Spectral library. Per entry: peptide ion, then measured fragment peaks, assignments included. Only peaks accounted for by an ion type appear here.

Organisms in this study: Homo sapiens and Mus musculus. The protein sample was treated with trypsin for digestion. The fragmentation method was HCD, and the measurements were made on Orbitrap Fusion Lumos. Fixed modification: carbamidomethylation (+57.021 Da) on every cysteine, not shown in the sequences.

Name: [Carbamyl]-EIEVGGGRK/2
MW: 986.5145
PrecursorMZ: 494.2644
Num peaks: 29
145.061 122 a1
147.113 29 y1
173.056 471 b1
215.139 119 int. IE-CO
225.123 22 int. IE-H2O
243.134 215 int. IE
258.145 48 a2
286.140 296 b2
287.177 72 y6 2+
328.173 21 int. GGGR
342.202 15 int. IEV
342.693 114 y7-H2O 2+
351.698 85 y7 2+
360.235 20 y3
387.188 22 a3
408.240 219 y8 2+
415.182 336 b3
417.257 96 y4
457.252 34 y5-NH3
474.278 999 y5
485.255 21 prec-H2O 2+
485.751 160 prec-NH3 2+
514.251 20 b4
556.320 20 y6-NH3
573.346 737 y6
684.378 59 y7-H2O
685.362 17 y7-NH3
702.388 684 y7
815.472 216 y8
Certainty: 90%

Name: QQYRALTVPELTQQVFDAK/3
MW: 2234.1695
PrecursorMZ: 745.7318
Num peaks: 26
147.113 227 y1
218.150 145 y2
333.178 90 y3
340.187 133 int. PEL
422.228 186 b7-H2O 2+
431.233 114 b7 2+
471.762 123 b8-H2O 2+
480.246 156 y4
579.314 121 y5
629.329 129 y11-H2O 2+
638.333 594 y11 2+
707.372 173 y6
818.408 102 y7-NH3
835.432 163 y7
843.446 179 b7-H2O
844.438 116 b7-NH3
861.458 323 b7
932.531 328 a8
936.478 421 y8
942.514 95 b8-H2O
943.498 258 b8-NH3
960.526 999 b8
1049.562 274 y9
1178.604 120 y10
1186.621 152 b10
1275.656 691 y11
Certainty: 99%

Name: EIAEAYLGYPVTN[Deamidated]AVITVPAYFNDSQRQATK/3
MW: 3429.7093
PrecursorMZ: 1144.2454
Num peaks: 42
169.133 74 int. PV-CO
197.128 81 int. PV
201.087 128 int. AE
215.139 100 a2
272.124 166 int. AEA
296.160 74 b3-H2O
298.176 73 int. PVT
314.171 71 b3
364.150 67 int. EAY
413.203 104 int. PVTN[Deamidated]
425.203 95 b4-H2O
443.214 63 b4
484.240 122 int. PVTN[Deamidated]A
496.240 118 b5-H2O
514.250 108 b5
583.309 185 int. PVTN[Deamidated]AV
659.304 69 b6-H2O
677.314 180 b6
763.373 190 y13 2+
818.447 163 y7
847.419 89 b8
1005.025 202 y18 2+
1005.527 310 y18 2+ iso1
1010.483 82 b9
1113.061 74 y20 2+
1113.564 147 y20 2+ iso1
1202.616 72 y22-NH3 2+
1211.122 468 y22 2+
1211.625 999 y22 2+ iso1
1321.164 97 y24 2+
1377.706 60 y25 2+
1378.209 178 y25 2+ iso1
1508.718 86 y13-NH3
1525.737 972 y13
1624.803 83 y14
1625.808 130 y14 iso1
1725.852 203 y15
1726.855 266 y15 iso1
1838.939 132 y16
1839.939 177 y16 iso1
1938.001 63 y17
1939.006 88 y17 iso1
Certainty: 95%